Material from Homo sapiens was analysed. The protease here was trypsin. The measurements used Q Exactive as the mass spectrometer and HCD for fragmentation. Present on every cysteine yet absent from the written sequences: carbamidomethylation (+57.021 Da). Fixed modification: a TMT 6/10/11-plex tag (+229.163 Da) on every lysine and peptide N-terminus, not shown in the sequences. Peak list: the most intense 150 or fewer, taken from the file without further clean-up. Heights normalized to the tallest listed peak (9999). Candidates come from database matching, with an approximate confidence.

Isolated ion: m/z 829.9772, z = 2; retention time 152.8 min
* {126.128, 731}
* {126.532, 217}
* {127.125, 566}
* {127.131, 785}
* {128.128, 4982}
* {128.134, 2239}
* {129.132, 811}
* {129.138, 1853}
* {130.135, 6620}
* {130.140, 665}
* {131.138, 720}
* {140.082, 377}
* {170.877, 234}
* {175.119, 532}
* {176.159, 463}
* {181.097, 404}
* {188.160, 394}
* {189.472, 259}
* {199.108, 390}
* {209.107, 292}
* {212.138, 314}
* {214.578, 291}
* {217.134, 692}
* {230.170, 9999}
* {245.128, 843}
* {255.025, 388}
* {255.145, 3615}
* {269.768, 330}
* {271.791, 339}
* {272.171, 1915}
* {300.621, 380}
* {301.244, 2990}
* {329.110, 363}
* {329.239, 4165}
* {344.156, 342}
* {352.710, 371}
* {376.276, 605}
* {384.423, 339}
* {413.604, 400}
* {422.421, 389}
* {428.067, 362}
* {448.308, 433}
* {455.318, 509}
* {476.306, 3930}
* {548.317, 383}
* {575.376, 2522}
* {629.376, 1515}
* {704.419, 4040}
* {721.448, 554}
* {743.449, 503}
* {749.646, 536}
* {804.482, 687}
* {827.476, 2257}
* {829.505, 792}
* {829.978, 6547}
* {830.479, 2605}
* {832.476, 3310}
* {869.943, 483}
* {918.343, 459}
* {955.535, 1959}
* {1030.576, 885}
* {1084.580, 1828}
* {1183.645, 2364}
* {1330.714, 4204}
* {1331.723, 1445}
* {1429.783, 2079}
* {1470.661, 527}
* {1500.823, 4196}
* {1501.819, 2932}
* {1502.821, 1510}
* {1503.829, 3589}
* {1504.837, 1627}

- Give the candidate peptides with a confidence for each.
  * VFVEQPTPFLPR | 99%

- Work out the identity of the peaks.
  126.128 -> reporter ion; 127.125 -> reporter ion; 127.131 -> reporter ion; 128.128 -> reporter ion; 128.134 -> reporter ion; 129.132 -> reporter ion; 129.138 -> reporter ion; 130.135 -> reporter ion; 130.140 -> reporter ion; 131.138 -> reporter ion; 175.119 -> y1; 181.097 -> int PT-H2O; 199.108 -> int PT; 217.134 -> int PF-CO; 230.170 -> cleaved tag; 245.128 -> int PF; 255.145 -> y2-NH3; 272.171 -> y2; 301.244 -> a1; 329.239 -> b1; 448.308 -> a2; 476.306 -> b2; 575.376 -> b3; 629.376 -> y5; 704.419 -> b4; 804.482 -> a5; 827.476 -> y7; 829.978 -> precursor++; 830.479 -> precursor++ 13C; 832.476 -> b5; 955.535 -> y8; 1030.576 -> b7; 1084.580 -> y9; 1183.645 -> y10; 1330.714 -> y11; 1331.723 -> y11 13C

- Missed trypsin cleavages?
  Missed sites: 0.

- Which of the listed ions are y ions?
  y1, y2, y5, y7, y8, y9, y10 and y11.

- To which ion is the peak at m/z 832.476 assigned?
  m/z 832.476 is identified as b5, representing the first 5 residues (VFVEQ), charge 1+.

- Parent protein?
  Multifunctional procollagen lysine hydroxylase and glycosyltransferase LH3 (PLOD3, O60568), residues 302 to 313.